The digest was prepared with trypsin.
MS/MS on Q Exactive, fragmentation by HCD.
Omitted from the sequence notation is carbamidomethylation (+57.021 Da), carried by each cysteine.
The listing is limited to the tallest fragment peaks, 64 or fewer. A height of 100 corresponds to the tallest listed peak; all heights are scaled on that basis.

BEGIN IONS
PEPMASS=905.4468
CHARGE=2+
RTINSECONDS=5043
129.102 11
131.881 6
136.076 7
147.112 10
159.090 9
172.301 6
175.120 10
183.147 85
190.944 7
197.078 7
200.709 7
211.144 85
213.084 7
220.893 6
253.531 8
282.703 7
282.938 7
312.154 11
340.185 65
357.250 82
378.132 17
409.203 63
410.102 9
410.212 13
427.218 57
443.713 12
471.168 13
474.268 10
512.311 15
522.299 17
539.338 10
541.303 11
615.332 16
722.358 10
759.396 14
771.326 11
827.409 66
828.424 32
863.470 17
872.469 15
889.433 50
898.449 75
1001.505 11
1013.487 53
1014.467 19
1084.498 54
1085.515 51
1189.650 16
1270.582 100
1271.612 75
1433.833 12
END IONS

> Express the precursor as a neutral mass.
The m/z less the proton mass (1.00728), all multiplied by 2, is 1808.879 Da.

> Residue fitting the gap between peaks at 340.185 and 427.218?
Delta = 87.033; match: serine (S) (residue mass 87.032).

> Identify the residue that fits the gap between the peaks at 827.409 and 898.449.
The distance between the peaks is 71.040, which fits the residue mass of alanine (A), 71.037.

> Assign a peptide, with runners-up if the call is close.
* PLESIWADAPDEEPIK 0.99

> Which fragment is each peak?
[(129.102, "y(1)-18"), (147.112, "y(1)"), (159.090, "imm. W"), (183.147, "a(2)"), (211.144, "b(2)"), (340.185, "b(3)"), (357.250, "y(3)"), (409.203, "b(4)-18"), (427.218, "b(4)"), (471.168, "internal-PDEE"), (615.332, "y(5)"), (827.409, "y(7)"), (898.449, "y(8)"), (1270.582, "y(11)")]

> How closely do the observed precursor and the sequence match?
theoretical_mz=905.4489; error=-2.3 ppm.